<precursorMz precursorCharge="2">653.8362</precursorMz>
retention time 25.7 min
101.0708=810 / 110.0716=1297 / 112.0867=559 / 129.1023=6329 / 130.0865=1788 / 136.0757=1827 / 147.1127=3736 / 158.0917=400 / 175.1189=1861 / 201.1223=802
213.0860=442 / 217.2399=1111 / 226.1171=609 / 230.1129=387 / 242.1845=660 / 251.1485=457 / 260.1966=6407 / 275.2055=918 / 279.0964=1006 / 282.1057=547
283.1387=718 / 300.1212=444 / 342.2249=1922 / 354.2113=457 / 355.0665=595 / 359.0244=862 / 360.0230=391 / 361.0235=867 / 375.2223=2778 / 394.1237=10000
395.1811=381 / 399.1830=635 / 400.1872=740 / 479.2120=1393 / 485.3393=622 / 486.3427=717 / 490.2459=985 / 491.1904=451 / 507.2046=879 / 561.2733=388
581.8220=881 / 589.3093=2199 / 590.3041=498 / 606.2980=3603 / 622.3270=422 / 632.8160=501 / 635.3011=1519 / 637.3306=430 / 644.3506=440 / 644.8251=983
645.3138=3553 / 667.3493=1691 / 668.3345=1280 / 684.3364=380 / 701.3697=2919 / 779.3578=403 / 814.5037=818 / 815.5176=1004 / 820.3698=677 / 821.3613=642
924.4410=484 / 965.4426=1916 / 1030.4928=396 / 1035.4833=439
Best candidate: KGRPFDYNGPR - high
Modified residues: none | Molecular formula: C58H87N19O16 | Calculated mass: 1305.6578 Da | Measured neutral mass: 1305.658 Da | Residues the ladder does not order: K1-G2, P4-D6, Y7-G9
Ions assigned: R-NH3 immonium (112.0867) | Y immonium (136.0757) | y1-NH3 (158.0917) | y1 (175.1189) | b3 (342.2249) | y9^2 (561.2733) | y5 (606.2980) | p-H2O^2 (644.8251) | p-NH3^2 (645.3138) | b6-NH3 (684.3364) | b6 (701.3697) | y8 (965.4426) | b9 (1035.4833)

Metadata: Species of origin: Mus musculus. Peptides were produced with trypsin as the protease. How were the ions fragmented? By HCD.